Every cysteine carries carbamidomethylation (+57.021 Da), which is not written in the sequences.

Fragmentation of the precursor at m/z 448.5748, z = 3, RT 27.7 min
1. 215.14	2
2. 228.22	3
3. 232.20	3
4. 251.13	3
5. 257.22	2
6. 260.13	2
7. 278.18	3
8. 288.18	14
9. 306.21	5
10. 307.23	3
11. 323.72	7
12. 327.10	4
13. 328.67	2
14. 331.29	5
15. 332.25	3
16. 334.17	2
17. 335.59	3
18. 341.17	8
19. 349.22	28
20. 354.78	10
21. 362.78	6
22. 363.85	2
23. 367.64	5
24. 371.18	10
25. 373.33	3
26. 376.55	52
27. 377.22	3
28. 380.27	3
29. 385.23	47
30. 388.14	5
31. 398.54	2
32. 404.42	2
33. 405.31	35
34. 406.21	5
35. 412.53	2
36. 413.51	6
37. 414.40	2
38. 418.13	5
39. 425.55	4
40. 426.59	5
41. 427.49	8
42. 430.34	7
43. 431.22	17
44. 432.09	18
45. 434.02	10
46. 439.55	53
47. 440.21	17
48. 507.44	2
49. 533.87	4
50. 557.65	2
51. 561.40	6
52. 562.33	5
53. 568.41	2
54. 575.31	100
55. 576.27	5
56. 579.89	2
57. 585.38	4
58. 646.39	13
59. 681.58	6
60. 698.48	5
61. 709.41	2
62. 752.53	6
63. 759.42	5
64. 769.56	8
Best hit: no peptide assigned

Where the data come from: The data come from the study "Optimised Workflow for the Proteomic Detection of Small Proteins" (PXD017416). The biological source of the sample is Bacillus subtilis subsp. subtilis str. 168. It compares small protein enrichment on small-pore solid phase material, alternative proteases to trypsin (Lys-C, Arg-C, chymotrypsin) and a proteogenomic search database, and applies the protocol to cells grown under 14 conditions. Experimental condition: strain: 168 trp+; material: cells; extract: Lys-C digest; method: LTQ Orbitrap Elite, CID. Proteins were cut into peptides with trypsin. The fragmentation method was CID. Low-resolution MS/MS; allow 0.5 m/z on fragment masses.